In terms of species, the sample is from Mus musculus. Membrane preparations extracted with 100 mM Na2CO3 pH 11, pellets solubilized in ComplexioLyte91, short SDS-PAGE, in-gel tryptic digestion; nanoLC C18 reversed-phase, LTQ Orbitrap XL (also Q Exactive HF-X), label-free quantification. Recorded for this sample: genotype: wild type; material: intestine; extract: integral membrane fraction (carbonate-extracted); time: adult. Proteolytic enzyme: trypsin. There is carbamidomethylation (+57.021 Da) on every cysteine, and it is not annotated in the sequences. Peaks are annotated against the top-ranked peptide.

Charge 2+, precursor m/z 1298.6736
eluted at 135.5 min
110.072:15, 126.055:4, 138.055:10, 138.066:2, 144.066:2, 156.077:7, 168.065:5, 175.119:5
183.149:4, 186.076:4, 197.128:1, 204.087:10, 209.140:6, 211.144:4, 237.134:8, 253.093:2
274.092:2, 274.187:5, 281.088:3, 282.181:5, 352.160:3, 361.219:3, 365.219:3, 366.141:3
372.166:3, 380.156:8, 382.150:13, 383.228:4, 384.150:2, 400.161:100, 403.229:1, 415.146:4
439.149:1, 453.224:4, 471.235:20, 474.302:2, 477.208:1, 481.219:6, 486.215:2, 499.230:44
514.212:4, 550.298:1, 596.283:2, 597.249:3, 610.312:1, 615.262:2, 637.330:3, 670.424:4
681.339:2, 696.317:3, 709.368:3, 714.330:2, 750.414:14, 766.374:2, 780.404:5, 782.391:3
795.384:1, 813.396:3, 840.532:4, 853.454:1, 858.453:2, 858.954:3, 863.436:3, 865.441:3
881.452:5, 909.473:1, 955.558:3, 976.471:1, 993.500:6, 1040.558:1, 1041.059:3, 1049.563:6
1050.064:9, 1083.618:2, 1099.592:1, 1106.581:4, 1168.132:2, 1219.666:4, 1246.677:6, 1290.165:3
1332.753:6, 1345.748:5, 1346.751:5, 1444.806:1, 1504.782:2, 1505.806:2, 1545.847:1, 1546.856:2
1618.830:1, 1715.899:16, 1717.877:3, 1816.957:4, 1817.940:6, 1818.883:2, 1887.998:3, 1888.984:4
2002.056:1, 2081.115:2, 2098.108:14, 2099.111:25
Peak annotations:
H immonium	110.072
y1+	175.119
internal PL-CO	183.149
internal VP	197.128
internal HV-CO	209.140
internal PL	211.144
internal HV	237.134
internal DH	253.093
y2+	274.187
internal PLA	282.181
internal DHV	352.160
a3+	372.166
b3-H2O+	382.150
internal PLAT	383.228
internal PNGD	384.150
b3+	400.161
y3+	403.229
a4+	471.235
b4-H2O+	481.219
b4+	499.230
y4+	550.298
b5+	596.283
y5+	637.330
b6+	709.368
y6+	750.414
b7+	780.404
a8+	853.454
y15++	858.453
y15++ 13C	858.954
b8-H2O+	863.436
y7+	865.441
b8+	881.452
y8-NH3+	976.471
y8+	993.500
y19-H2O++	1040.558
y19-H2O++ 13C	1041.059
y19++	1049.563
y19++ 13C	1050.064
y9+	1106.581
y10+	1219.666
p-NH3++	1290.165
y11+	1332.753
y14+	1618.830
y15+	1715.899
y16+	1816.957
y19+	2098.108
y19+ 13C	2099.111
Possible sequences:
#1 FDHVPLATPNGDILIQDLSFEVR	99%
Mods: none
Monoisotopic mass: 2595.3333 Da
Share of listed intensity explained: 71%
Bond coverage: 18 of 22
Protein match: ATP-binding cassette sub-family D member 3 (Abcd3, P55096)
Protein positions: 442-464
Residues the ladder does not order: F1-H3, N10-D12